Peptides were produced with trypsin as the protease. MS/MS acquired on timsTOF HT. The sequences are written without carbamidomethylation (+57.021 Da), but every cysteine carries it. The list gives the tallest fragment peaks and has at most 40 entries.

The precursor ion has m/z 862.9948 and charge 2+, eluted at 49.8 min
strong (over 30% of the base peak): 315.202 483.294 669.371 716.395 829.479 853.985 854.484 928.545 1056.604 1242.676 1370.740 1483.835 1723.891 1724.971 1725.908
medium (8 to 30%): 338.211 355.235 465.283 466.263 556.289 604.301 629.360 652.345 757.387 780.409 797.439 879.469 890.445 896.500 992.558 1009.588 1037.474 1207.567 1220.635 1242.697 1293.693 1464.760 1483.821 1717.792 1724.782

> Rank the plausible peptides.
QILQWQVLSNTVPAK 0.99

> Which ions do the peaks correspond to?
315.202 [y3], 629.360 [y6], 716.395 [y7], 829.479 [y8], 928.545 [y9], 1056.604 [y10], 1242.676 [y11], 1370.740 [y12], 1483.821 [y13], 355.235 [b3], 483.294 [b4], 669.371 [b5], 797.439 [b6], 896.500 [b7], 1009.588 [b8], 338.211 [b3-NH3], 465.283 [b4-H2O], 466.263 [b4-NH3], 652.345 [b5-NH3], 780.409 [b6-NH3], 879.469 [b7-NH3], 992.558 [b8-NH3], 1293.693 [b11-H2O], 853.985 [parent-H2O++], 854.484 [parent-NH3++], 1724.971 [parent], 556.289 [internal LQWQ]

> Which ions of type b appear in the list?
b3, b4, b5, b6, b7 and b8.